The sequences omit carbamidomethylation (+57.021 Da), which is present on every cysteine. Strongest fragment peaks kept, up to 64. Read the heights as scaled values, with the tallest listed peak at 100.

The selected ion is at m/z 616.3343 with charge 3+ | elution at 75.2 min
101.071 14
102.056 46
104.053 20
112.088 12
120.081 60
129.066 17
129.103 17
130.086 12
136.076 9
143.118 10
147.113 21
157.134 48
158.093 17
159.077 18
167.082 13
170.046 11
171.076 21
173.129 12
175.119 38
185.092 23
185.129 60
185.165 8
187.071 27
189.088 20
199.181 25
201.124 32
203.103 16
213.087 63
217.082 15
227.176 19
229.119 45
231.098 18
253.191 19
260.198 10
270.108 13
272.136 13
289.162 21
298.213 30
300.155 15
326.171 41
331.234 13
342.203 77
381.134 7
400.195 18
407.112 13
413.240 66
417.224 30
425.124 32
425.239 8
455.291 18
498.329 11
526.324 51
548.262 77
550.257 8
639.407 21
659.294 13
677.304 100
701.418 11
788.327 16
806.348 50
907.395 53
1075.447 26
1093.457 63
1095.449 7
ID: TDPDLVSLGTFEQIALK
Match confidence: 90%
Formula: C83H135N19O28; Calculated monoisotopic mass: 1845.9724 Da; Precursor mass error: +4.7 ppm; Backbone bonds with an ion: 5 of 16; Neutral mass: 1845.981 Da; Order taken from the database: T1-D2, P3-F11, E12-I14
Marked peaks:
101.07: imm(Q)
102.06: imm(E)
120.08: imm(F)
129.10: y1-H2O
130.09: y1-NH3
147.11: y1
189.09: a2
217.08: b2
260.20: y2
331.23: y3
701.42: y6
Apparently also in the isolation window: LAIIDLIGETEEMQNR (3+), giving y1 175.12, b2 185.13, y2 289.16, b3 298.21, y3 417.22, b5 526.32, y4 548.26, b6 639.41, y5 677.30, y6 806.35, y7 907.40, y9 1093.46

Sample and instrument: The sample: material: cell pellet. enzyme=trypsin. Tandem mass spectra were obtained on Q Exactive.